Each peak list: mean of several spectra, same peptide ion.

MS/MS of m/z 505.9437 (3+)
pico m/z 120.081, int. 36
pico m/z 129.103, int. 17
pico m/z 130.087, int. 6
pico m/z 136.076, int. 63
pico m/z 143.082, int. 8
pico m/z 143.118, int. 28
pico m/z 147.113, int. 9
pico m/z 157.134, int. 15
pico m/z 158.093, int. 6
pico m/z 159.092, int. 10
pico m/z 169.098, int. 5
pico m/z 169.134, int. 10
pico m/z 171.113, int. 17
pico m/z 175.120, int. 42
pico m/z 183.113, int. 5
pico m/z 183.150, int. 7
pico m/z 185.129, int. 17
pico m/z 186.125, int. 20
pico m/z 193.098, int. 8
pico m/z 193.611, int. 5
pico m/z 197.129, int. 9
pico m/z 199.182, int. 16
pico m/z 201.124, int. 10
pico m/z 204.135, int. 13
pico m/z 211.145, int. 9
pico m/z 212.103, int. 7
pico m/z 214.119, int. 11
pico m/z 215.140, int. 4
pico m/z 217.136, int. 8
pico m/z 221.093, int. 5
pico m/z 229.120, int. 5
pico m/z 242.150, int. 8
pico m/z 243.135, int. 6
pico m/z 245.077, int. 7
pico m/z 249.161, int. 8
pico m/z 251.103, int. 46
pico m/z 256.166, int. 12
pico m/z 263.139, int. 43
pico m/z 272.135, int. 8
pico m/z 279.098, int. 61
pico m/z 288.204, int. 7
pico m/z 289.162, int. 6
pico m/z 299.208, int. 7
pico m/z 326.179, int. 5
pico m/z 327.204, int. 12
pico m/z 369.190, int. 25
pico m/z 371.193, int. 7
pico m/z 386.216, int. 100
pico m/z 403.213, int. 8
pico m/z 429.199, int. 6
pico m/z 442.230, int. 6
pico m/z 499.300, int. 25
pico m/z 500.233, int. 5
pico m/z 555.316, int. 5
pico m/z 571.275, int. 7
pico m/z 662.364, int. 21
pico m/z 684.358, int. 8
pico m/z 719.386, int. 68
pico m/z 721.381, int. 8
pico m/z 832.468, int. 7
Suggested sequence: IAAALDELGYIPNR 99%
Modified residues: none
Calculated monoisotopic mass: 1514.8093 Da
Share of listed intensity explained: 61%
Peak identities: y1 +R (175.120) | y2 +N (289.162) | y3 +P (386.216) | y3^2+ (193.611) | y4 +I (499.300) | y5 +Y (662.364) | y6 +G (719.386) | y7 +L (832.468) | b2 +IA (185.129) | b3 +A (256.166) | b4 +A (327.204) | b6 +LD (555.316) | b7 +E (684.358) | y1-17 (158.093) | y2-17 (272.135) | y3-17 (369.190) | a2 (157.134) | a4 (299.208) | AA internal (143.082) | LG-28 internal (143.118) | LG internal (171.113) | IP-28 internal (183.150) | GY-28 internal (193.098) | LD-28 internal (201.124) | IP internal (211.145) | PN internal (212.103) | AAA internal (214.119) | EL-28 internal (215.140) | GY internal (221.093) | LD internal (229.120) | EL internal (243.135) | DE internal (245.077) | AALD internal (371.193) | ALDE internal (429.199) | imm Y (136.076)

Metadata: The sample comes from Escherichia coli. Fragmentation = HCD.